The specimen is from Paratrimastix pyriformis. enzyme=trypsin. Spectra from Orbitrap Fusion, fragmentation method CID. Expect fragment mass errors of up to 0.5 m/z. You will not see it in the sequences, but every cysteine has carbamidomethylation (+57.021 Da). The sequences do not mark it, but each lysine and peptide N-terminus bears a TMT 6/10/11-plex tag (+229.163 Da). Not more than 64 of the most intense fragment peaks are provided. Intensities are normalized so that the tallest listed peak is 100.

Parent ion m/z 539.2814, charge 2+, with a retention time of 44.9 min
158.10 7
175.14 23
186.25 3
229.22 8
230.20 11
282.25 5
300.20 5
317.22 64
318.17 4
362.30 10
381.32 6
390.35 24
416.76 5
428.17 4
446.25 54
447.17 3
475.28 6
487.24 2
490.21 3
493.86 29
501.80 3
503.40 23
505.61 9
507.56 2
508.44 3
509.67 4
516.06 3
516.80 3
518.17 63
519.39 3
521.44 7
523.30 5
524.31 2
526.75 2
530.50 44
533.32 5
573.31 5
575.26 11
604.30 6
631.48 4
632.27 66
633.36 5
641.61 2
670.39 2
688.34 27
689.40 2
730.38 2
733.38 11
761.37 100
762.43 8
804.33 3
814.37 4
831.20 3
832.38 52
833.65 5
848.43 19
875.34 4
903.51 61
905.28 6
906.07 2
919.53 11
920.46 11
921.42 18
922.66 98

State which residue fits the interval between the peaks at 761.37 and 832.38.
Measured gap 71.01 versus residue mass 71.04: a match to alanine (A).

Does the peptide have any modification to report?
No, nothing to report.

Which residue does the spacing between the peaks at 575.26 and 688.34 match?
The difference is 113.08, which corresponds to leucine or isoleucine (L/I), residue mass 113.08.

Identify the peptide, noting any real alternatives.
CIEEAAR
Posterior probability: 0.99
Alternatives: none

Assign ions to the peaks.
175.14 [y1], 317.22 [y3], 446.25 [y4], 575.26 [y5], 688.34 [y6], 390.35 [b1], 503.40 [b2], 632.27 [b3], 761.37 [b4], 832.38 [b5], 903.51 [b6], 158.10 [y1-NH3], 229.22 [y2-NH3], 300.20 [y3-NH3], 428.17 [y4-H2O], 670.39 [y6-H2O], 814.37 [b5-H2O], 362.30 [a1], 475.28 [a2], 604.30 [a3], 733.38 [a4], 530.50 [p-H2O²⁺], 447.17 [y4+i], 633.36 [b3+i], 689.40 [y6+i], 762.43 [b4+i]

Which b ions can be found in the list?
b1, b2, b3, b4, b5 and b6.

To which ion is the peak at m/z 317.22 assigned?
The signal at m/z 317.22 corresponds to y3, namely the last 3 residues (AAR), charge 1+.

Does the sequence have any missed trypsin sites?
Missed cleavages: none.

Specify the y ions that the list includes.
y1, y3, y4, y5 and y6.